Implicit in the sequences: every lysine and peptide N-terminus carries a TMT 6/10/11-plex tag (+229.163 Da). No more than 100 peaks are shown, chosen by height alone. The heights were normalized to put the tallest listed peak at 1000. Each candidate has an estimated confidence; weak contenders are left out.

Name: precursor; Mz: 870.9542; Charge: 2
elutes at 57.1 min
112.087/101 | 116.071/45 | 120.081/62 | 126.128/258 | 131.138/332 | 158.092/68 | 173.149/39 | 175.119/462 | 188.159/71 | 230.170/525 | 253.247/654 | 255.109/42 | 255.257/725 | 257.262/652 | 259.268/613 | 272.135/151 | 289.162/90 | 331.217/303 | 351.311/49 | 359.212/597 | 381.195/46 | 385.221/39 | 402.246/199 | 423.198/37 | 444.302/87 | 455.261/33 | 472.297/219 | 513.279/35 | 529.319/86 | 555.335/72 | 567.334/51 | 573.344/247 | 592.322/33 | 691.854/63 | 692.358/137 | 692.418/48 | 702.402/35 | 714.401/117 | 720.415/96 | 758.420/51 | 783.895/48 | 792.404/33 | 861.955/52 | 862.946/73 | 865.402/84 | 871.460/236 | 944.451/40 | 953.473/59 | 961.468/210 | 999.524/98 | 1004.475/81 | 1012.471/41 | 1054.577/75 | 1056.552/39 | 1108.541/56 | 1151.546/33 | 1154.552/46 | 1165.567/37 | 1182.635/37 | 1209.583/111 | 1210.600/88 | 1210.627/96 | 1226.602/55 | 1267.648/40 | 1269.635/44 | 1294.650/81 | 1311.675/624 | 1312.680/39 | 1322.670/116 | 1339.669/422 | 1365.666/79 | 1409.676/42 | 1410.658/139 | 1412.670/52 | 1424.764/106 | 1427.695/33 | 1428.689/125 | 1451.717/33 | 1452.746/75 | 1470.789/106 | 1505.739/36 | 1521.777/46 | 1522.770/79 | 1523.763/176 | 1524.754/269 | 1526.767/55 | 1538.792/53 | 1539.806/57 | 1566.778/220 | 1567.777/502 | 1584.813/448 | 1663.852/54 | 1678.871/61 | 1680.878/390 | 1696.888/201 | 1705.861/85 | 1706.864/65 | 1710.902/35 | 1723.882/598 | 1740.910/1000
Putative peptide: unknown

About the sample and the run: The sample is from Lathyrus oleraceus subsp. oleraceus. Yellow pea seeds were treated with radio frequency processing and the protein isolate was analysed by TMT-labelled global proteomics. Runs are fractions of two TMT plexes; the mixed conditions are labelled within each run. Recorded for this sample: material: seed protein isolate. Protein digestion was performed with trypsin. The experiment used Q Exactive as its mass spectrometer.